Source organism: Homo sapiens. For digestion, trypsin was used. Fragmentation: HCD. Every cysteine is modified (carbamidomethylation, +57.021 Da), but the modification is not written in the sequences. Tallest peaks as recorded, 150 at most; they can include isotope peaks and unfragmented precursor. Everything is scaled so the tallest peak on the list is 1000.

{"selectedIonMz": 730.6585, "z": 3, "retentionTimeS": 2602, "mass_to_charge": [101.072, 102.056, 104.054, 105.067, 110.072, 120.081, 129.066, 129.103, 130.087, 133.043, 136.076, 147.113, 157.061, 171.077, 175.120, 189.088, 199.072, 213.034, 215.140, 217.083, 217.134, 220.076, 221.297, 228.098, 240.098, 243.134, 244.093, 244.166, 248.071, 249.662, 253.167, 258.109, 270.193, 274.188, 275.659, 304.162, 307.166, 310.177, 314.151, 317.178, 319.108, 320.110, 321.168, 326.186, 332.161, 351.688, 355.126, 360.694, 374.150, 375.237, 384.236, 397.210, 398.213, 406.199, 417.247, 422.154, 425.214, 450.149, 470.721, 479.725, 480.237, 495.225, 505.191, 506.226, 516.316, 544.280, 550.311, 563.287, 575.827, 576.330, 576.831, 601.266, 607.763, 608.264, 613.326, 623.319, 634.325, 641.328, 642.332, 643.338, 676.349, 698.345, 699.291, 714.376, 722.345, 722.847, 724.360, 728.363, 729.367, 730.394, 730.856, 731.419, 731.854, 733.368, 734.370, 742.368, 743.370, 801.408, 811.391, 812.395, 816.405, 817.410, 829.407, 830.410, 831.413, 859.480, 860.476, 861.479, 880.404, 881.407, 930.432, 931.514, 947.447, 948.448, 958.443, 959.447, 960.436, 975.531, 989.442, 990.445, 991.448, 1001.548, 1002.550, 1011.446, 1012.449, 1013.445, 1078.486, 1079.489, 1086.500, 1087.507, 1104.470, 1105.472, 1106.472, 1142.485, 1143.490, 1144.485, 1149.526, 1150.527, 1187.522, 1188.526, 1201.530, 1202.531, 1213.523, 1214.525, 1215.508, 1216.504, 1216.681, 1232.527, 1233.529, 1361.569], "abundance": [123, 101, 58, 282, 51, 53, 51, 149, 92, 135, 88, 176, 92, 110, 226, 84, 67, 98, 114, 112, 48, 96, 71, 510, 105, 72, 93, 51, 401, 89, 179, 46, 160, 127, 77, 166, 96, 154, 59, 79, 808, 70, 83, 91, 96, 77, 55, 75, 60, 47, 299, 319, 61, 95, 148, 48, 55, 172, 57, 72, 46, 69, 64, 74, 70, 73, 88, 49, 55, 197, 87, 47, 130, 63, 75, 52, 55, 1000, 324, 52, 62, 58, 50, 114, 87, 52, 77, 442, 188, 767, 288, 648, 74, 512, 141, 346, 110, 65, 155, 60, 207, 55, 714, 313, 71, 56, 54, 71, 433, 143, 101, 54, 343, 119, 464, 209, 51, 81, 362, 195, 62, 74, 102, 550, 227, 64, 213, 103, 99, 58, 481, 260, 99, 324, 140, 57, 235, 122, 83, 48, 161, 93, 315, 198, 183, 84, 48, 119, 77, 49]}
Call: LRNPCTSEQN[+0.9840]CTSPFSYK
ID confidence: confident, 99%
Mods: deamidation on N10
Calculated mass: 2188.9518 Da
Precursor mass error: +0.9 ppm
Matched intensity: 36%
Cleavages seen: 13 of 17
Ions assigned: {"101.072": "Q immonium", "102.056": "E immonium", "120.081": "F immonium", "129.103": "y1-H2O", "130.087": "y1-NH3", "133.043": "C(cam) immonium", "136.076": "Y immonium", "147.113": "y1", "253.167": "b2-NH3", "270.193": "b2", "310.177": "y2", "314.151": "internal SPF-H2O", "332.161": "internal SPF", "384.236": "b3", "397.210": "y3", "398.213": "y3 13C", "406.199": "b7-H2O^2+", "470.721": "b8-H2O^2+", "479.725": "b8^2+", "495.225": "y8^2+", "544.280": "y4", "601.266": "b10^2+", "607.763": "y10-H2O^2+", "608.264": "y10-H2O^2+ 13C", "714.376": "a6", "724.360": "b6-H2O", "728.363": "y6", "729.367": "y6 13C", "742.368": "b6", "743.370": "b6 13C", "801.408": "a7", "811.391": "b7-H2O", "812.395": "b7-H2O 13C", "829.407": "b7", "830.410": "b7 13C", "831.413": "b7 13C2", "958.443": "b8", "959.447": "b8 13C", "989.442": "y8", "990.445": "y8 13C", "991.448": "y8 13C2", "1086.500": "b9", "1087.507": "b9 13C", "1104.470": "y9", "1105.472": "y9 13C", "1106.472": "y9 13C2", "1201.530": "b10", "1202.531": "b10 13C", "1215.508": "y10-NH3", "1216.504": "y10-NH3 13C", "1232.527": "y10", "1233.529": "y10 13C", "1361.569": "b11"}